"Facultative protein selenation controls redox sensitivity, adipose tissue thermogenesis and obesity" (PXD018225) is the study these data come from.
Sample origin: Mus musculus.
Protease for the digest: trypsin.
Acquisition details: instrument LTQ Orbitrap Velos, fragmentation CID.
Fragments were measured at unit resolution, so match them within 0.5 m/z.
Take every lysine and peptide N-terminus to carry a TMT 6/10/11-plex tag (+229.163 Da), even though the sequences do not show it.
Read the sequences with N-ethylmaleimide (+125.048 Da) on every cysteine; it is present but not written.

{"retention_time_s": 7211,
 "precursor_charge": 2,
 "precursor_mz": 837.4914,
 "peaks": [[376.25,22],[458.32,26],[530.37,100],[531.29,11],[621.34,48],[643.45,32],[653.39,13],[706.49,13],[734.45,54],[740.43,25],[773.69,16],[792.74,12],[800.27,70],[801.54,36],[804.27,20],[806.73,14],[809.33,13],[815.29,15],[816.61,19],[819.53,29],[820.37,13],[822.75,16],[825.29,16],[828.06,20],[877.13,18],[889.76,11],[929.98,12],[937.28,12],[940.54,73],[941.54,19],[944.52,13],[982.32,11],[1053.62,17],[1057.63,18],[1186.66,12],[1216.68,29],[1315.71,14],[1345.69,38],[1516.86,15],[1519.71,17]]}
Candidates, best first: {"VEYIPLLEEALR": 0.99}
PTMs: only the fixed ones; Mass error: +4.8 ppm; Share of listed intensity explained: 38%; Bonds covered: 8 of 11; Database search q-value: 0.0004; Protein: Acyl-CoA synthetase short-chain family member 3, mitochondrial (Acss3, Q14DH7); Observed mass: 1672.968 Da; Residues the ladder does not order: P5-L6, A10-R12
What each peak is:
b2 458.32
b3 621.34
a4 706.49
b4 734.45
y8 940.54
y8 iso1 941.54
b6 944.52
y9 1053.62
b7 1057.63
b8 1186.66
y10 1216.68
b9 1315.71
y11 1345.69